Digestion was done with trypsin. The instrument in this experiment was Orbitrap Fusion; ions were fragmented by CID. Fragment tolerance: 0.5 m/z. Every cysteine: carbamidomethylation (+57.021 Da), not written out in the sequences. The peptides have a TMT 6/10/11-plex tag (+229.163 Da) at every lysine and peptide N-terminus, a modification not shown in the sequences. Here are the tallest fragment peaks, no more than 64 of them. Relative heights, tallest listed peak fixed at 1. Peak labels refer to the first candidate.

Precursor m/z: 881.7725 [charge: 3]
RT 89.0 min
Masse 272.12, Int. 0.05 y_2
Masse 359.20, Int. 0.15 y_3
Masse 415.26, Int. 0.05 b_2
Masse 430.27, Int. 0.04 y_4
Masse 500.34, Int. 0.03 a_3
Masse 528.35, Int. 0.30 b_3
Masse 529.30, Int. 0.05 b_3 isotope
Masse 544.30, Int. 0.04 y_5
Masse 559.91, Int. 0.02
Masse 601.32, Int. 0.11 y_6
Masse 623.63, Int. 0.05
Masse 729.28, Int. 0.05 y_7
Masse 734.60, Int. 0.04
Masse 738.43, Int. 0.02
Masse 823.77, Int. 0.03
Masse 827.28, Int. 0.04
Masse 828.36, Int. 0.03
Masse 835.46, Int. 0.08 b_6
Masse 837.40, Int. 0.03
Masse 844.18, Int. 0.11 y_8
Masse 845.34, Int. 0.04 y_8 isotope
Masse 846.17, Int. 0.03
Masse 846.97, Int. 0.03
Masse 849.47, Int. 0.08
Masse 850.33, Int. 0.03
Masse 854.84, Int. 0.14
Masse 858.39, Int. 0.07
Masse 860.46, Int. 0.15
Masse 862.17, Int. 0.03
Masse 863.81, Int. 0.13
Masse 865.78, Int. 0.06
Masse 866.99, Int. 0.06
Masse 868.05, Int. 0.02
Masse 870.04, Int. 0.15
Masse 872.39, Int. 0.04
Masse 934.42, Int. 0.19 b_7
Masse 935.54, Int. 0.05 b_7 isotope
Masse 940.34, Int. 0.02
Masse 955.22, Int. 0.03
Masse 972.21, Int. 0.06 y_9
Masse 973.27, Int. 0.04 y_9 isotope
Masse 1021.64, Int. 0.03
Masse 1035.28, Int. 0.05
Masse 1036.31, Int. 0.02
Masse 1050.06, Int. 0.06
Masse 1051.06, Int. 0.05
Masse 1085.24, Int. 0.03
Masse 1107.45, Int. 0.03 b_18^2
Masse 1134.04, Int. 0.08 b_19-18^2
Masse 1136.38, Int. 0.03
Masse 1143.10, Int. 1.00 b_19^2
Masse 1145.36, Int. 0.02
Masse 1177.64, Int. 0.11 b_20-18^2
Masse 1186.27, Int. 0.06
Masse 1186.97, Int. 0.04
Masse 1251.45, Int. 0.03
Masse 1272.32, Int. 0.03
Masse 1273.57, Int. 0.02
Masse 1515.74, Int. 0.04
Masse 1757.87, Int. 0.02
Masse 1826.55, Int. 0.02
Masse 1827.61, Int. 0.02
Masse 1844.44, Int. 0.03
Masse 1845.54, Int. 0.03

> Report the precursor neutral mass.
Evaluating 3 × (m/z − 1.00728) gives 2642.296 Da.

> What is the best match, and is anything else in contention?
GQIPPLVTTDCM[+15.9949]IQDQGNASPR - near certain

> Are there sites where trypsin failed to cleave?
The peptide contains none.

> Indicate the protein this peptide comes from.
Protein transport protein Sec24D (SEC24D, O94855), residues 289 to 310.

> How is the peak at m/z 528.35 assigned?
m/z 528.35 is b_3: the first 3 residues (GQI), charge 1+.

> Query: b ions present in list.
b2, b3, b6, b7, b18 and b19.